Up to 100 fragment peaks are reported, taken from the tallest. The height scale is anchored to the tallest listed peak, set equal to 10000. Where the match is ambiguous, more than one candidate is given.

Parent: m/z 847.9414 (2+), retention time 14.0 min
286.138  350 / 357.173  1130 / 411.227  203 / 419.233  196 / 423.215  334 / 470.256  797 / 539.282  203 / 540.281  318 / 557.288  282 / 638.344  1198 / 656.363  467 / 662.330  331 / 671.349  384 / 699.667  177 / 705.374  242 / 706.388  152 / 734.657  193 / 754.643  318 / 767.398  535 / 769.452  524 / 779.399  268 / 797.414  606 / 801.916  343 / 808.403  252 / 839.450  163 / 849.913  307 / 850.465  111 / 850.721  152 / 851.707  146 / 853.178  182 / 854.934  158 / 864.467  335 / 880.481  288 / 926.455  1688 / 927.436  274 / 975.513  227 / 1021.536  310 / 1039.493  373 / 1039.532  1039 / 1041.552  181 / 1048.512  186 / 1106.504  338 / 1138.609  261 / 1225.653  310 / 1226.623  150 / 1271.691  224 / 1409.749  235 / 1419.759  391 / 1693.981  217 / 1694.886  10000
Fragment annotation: y7 (797.414) | y8 +E (926.455) | y9 +L (1039.532) | y10 +V (1138.609) | y11 +S (1225.653) | y13 +AL (1409.749) | y13^2 (705.374) | b2 +(cam)-VE (286.138) | b3 +A (357.173) | b4 +L (470.256) | b5 +S (557.288) | b6 +V (656.363) | b7 +L (769.452) | b13 (1419.759) | y7-H2O (779.399) | y9-H2O (1021.536) | b5-H2O (539.282) | b6-H2O (638.344) | b8-H2O (880.481) | parent-NH3^2 (839.450) | parent (1694.886)
Best hit: (cam)-VEALSVLEEHIAAEK (prob. 0.35)

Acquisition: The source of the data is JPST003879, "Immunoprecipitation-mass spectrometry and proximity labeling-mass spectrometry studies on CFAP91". The sample is from Mus musculus. Recorded for this sample: method: nanoLC-MS/MS, timsTOF Pro. The enzyme used for digestion was trypsin.